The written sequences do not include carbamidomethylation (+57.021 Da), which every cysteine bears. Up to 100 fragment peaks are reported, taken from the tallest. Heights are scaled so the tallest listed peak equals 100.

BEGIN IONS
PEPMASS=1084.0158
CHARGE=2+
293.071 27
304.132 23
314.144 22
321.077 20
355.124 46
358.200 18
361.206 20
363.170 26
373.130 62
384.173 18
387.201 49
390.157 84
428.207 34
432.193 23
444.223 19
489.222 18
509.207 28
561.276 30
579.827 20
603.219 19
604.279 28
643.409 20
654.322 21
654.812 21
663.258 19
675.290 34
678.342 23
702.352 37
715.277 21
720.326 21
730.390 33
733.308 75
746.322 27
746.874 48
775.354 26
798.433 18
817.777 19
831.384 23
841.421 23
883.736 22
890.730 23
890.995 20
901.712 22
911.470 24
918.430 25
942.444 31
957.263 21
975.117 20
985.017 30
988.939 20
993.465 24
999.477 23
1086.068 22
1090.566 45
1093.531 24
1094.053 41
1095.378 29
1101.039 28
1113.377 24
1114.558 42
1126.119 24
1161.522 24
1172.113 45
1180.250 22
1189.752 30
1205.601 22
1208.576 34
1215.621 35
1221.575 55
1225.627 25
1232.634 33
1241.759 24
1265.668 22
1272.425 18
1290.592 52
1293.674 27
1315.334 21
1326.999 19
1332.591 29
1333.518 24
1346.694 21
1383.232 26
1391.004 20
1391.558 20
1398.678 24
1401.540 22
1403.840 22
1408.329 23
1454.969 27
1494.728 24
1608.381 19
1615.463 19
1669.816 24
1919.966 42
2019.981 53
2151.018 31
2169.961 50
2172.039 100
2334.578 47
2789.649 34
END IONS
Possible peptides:
  APSYGAGELLDFSLADAVNQE - 0.90
Modified residues: none
Mass error: +2.5 ppm
Explained intensity: 18%
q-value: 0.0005
Organism: Mus musculus
Specificity: one end was not made by the enzyme
Stretches of unproven order: A1-G7, L9-D11, S13-L14, D16-A17, N19-Q20
Fragment assignments: 390.157 y3 | 733.308 b8 | 373.130 y3-NH3 | 1221.575 b12 | 2019.981 b20 | 1290.592 b13-H2O | 675.290 y6 | 604.279 b7 | 746.322 y7 | 1093.531 y10 | 841.421 y8-H2O | 489.222 y4

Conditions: The sample material stems from Mus musculus. Experimental condition: material: sperm from caudal epididymis; time: 8 weeks old; multiplexed genotypes: Tmem232 knockout and wild type. Digestion: trypsin. Instrument | timsTOF Pro. The software merged each recognised isotope cluster into one peak at charge 1.